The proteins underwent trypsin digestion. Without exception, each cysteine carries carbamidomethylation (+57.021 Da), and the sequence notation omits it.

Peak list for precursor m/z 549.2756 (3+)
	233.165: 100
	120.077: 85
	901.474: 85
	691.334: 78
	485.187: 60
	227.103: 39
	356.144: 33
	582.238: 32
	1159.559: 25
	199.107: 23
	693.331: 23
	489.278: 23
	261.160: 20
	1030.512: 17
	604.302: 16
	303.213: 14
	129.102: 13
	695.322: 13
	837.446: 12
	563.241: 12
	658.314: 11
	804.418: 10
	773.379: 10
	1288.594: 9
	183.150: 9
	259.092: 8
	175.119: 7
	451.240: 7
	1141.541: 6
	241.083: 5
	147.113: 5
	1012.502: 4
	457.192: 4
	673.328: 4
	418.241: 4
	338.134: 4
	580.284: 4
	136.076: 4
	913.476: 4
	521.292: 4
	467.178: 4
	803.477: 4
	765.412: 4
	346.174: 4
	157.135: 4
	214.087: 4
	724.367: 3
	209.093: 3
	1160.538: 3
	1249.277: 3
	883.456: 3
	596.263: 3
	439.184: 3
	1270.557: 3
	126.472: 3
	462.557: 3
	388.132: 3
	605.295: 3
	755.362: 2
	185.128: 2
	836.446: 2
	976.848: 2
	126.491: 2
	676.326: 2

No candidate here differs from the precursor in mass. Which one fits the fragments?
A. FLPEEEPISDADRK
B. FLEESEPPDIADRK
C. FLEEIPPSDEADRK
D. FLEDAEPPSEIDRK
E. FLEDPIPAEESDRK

Candidate A, FLPEEEPISDADRK. Number of matched b and y ions: 16 for A, 6 for B, 7 for C, 5 for D and 8 for E.

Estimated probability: 99%
Labelled peaks: 129.102 (y1-H2O), 147.113 (y1), 199.107 (int. PE-CO), 209.093 (int. PE-H2O), 227.103 (int. PE), 233.165 (a2), 241.083 (int. EE-H2O), 259.092 (int. EE), 261.160 (b2), 303.213 (y2), 338.134 (int. PEE-H2O), 346.174 (y6 2+), 356.144 (int. PEE), 388.132 (int. EEE), 418.241 (y3), 451.240 (y8 2+), 462.557 (y12 3+), 485.187 (int. PEEE), 489.278 (y4), 580.284 (y10 2+), 582.238 (int. PEEEP), 604.302 (y5), 673.328 (y6-H2O), 691.334 (y6), 693.331 (y12 2+), 695.322 (int. PEEEPI), 804.418 (y7), 883.456 (y8-H2O), 901.474 (y8), 1012.502 (y9-H2O), 1030.512 (y9), 1141.541 (y10-H2O), 1159.559 (y10), 1288.594 (y11)